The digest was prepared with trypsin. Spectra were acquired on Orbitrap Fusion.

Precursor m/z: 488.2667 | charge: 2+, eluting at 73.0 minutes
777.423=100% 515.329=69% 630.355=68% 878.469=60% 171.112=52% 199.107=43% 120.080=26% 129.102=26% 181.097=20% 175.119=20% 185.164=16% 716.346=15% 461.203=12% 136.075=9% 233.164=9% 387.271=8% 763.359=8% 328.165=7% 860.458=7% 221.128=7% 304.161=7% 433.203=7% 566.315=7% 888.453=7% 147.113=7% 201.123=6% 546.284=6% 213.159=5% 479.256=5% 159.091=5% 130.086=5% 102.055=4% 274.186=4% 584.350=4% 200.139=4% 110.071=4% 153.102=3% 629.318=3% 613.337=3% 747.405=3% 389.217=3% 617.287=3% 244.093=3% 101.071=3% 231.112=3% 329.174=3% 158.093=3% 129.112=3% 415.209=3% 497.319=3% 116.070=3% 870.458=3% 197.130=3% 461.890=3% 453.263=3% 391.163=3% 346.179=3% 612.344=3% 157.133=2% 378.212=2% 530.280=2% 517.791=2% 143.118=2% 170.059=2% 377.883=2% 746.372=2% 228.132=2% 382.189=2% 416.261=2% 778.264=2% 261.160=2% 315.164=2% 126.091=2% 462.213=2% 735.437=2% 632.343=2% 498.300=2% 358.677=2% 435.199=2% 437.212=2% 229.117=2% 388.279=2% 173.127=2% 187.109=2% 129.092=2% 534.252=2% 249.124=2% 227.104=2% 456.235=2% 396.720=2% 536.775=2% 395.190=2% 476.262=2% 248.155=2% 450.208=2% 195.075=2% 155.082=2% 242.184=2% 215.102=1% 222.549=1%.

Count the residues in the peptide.
Length: 8 residues.

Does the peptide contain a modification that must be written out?
Yes, deamidation on N4.

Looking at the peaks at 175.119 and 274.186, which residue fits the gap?
Gap 99.067: valine (V), residue mass 99.068.

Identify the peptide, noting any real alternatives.
PTFN[Deamidated]QLVR
Estimated probability: 0.99
Lower-ranked matches: none in contention

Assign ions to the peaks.
| m/z | ion |
|---|---|
| 101.071 | imm. Q |
| 120.080 | imm. F |
| 129.112 | imm. R |
| 158.093 | y1-NH3 |
| 171.112 | a2 |
| 175.119 | y1 |
| 181.097 | b2-H2O |
| 185.164 | LV-CO internal |
| 199.107 | b2 |
| 213.159 | LV internal |
| 221.128 | TF-CO internal |
| 231.112 | TF-H2O internal |
| 244.093 | N[Deamidated]Q internal |
| 249.124 | TF internal |
| 274.186 | y2 |
| 328.165 | b3-H2O |
| 346.179 | b3 |
| 387.271 | y3 |
| 389.217 | y6++ |
| 391.163 | FN[Deamidated]Q internal |
| 461.203 | b4 |
| 479.256 | precursor-H2O++ |
| 497.319 | y4-H2O |
| 498.300 | y4-NH3 |
| 515.329 | y4 |
| 630.355 | y5 |
| 777.423 | y6 |
| 860.458 | y7-H2O |
| 878.469 | y7 |